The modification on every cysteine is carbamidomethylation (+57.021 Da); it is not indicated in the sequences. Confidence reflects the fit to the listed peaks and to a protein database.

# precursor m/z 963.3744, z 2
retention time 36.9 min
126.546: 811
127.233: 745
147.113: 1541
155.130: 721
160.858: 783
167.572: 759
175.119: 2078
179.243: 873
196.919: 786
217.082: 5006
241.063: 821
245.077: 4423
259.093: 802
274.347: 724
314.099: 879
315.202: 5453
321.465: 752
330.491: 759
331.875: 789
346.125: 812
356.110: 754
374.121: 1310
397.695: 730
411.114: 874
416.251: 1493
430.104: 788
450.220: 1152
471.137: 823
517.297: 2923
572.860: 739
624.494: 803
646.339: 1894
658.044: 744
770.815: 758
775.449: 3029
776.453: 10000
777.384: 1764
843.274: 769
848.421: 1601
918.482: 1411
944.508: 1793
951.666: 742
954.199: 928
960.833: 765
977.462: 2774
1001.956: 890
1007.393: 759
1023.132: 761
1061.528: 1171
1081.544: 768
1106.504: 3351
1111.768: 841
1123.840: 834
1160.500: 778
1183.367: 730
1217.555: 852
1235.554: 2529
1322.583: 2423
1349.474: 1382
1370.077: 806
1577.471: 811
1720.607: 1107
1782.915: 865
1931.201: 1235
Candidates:
1. DEEDDSEEEAMETTPAK | almost certain, 99%
Formula: C75H116N18O39S
Monoisotopic mass: 1924.7368 Da
Mass error: -1.3 ppm
Explained intensity: 44%
Protein's organism: Homo sapiens
Neutral mass: 1924.734 Da
Residues whose order the peaks leave open: D1-E2, P15-A16
Explained peaks: 147.113 y1+ | 315.202 y3+ | 416.251 y4+ | 517.297 y5+ | 646.339 y6+ | 777.384 y7+ | 848.421 y8+ | 977.462 y9+ | 1106.504 y10+ | 1235.554 y11+ | 1322.583 y12+ | 245.077 b2+ | 374.121 b3+ | 356.110 b3-H2O+ | 471.137 b4-H2O+ | 217.082 a2+ | 346.125 a3+ | 259.093 int. EE

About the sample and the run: Organism(s): Homo sapiens. Sample details: clinical group: histologically normal; time: adult; material: pancreas; extract: basic reversed-phase peptide fractionation; method: basic reversed-phase fractionation, LTQ Orbitrap Elite; fraction: 08. Precursors were fragmented using HCD.